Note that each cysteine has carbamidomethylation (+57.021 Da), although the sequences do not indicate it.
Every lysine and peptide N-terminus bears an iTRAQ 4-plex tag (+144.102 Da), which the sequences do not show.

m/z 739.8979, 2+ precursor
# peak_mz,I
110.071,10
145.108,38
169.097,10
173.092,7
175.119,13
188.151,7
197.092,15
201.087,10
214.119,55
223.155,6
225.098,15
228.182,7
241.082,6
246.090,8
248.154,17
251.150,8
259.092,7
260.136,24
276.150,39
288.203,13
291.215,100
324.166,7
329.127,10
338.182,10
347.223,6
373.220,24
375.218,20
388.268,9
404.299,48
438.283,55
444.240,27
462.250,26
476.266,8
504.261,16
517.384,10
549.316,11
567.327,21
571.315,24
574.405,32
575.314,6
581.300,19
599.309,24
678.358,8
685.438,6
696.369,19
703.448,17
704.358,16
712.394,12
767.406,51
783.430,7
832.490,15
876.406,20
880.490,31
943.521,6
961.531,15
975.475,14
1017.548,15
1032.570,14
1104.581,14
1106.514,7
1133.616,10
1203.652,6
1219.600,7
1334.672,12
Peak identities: 291.215 [y1]; 438.283 [y2]; 767.406 [y5]; 276.150 [b1]; 145.108 [intact tag]; 880.490 [y6]; 444.240 [b3-H2O]; 462.250 [b3]; 599.309 [b4]; 571.315 [a4]; 567.327 [y3]; 375.218 [b2]; 696.369 [y4]; 581.300 [b4-H2O]; 248.154 [a1]; 225.098 [internal-SH]; 1017.548 [y7]; 1104.581 [y8]; 712.394 [b5]; 549.316 [y3-H2O]; 201.087 [internal-AE]; 338.182 [internal-SHL]; 110.071 [Imm-H]; 678.358 [y4-H2O]; 251.150 [internal-HL]; 173.092 [internal-AE-CO]; 783.430 [b6]; 259.092 [internal-EE]; 324.166 [internal-VSH]; 241.082 [internal-EE-H2O]; 347.223 [a2]; 223.155 [internal-HL-CO]; 1203.652 [y9]
Top hit: MVSHLAEEFK
Confidence: confident
Chemical formula: C61[13C]6H107N15[15N]2O18S | Mass error: -2.0 ppm | Explained intensity: 59% | Backbone bonds with an ion: 9 of 9 | Order not fixed by the main ion series: none

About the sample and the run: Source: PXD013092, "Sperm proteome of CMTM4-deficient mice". Organism: Mus musculus. Sample details: material: sperm; itraq mix: Cmtm4 knockout and wild type. Proteins were digested with trypsin. MS/MS acquired on Q Exactive.